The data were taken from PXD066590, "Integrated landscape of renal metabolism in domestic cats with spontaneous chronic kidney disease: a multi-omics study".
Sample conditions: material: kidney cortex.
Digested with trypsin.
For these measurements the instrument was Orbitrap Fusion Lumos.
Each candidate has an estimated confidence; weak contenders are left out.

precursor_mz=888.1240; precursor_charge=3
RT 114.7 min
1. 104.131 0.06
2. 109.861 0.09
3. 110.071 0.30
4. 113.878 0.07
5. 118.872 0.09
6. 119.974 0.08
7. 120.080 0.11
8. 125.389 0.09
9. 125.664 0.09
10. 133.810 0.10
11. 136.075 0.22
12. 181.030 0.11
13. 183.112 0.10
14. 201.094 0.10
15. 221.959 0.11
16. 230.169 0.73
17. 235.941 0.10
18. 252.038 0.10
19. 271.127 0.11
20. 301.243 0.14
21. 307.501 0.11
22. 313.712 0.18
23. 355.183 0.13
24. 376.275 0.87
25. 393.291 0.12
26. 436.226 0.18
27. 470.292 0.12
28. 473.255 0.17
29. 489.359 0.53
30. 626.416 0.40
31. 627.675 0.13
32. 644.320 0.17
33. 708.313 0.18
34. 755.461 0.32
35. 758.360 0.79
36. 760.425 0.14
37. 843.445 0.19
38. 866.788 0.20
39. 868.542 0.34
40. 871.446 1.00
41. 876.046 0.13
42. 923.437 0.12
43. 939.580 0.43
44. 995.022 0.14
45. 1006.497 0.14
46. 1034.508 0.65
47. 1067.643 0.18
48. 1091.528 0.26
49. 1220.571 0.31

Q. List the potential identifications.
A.
* (+229.16)-EGGGNNLYGEEM(+15.99)VQALEHLK(+229.16) [firm, 99%]

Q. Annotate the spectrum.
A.
mz,ion
110.07,Imm-H
136.08,Imm-Y
230.17,tag ion
313.71,y3^2+
376.28,y1
470.29,y6^2+
473.26,b3
489.36,y2
626.42,y3
644.32,b5
755.46,y4
758.36,b6
843.45,a7
866.79,parent-CH4SO^3+
868.54,y5
871.45,b7
939.58,y6
1034.51,b8
1067.64,y7
1091.53,b9
1220.57,b10

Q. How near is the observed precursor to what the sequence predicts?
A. The calculated m/z comes out at 888.1231, for an error of +1.0 ppm.